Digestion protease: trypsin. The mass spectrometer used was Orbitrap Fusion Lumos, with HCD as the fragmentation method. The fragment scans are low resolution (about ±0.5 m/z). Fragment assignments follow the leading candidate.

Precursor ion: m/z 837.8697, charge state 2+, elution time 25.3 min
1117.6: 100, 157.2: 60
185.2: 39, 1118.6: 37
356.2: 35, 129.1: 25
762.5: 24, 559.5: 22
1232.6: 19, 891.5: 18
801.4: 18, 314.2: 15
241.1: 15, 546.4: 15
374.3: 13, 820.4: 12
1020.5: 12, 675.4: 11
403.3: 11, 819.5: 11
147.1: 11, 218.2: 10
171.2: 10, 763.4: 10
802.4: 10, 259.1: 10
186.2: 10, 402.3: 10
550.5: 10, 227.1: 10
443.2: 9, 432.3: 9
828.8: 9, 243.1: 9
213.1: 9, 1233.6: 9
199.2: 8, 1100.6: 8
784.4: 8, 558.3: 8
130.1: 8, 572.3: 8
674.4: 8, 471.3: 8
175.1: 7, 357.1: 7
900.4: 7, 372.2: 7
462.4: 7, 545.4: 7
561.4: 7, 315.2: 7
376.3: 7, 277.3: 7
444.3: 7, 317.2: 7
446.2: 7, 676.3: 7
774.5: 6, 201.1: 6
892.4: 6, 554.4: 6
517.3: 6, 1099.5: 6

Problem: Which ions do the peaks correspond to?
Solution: y1-H2O (129.1), y1 (147.1), a2 (157.2), b2 (185.2), y2-NH3 (201.1), y2 (218.2), b3 (314.2), y3 (317.2), y4 (432.3), b4 (443.2), y5 (546.4), y10-H2O++ (550.5), b5 (558.3), y10++ (559.5), y6 (675.4), y6 iso1 (676.3), y7 (762.5), y7 iso1 (763.4), b7 (784.4), prec-H2O++ (828.8), y8 (891.5), y8 iso1 (892.4), y9 (1020.5), y10-H2O (1099.5), y10-NH3 (1100.6), y10 (1117.6), y10 iso1 (1118.6), y11 (1232.6), y11 iso1 (1233.6)

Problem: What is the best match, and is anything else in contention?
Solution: AIEEDPEESENDVAK
ID confidence: confident, 99%
Other contenders: none

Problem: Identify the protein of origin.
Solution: Uncharacterized protein (A0A913YPQ1), residues 35 to 49 (shared; other genes: 1).

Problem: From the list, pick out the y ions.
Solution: y1, y2, y3, y4, y5, y6, y7, y8, y9, y10 and y11.

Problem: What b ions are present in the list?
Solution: b2, b3, b4, b5 and b7.

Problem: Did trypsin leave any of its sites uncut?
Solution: No missed cleavages.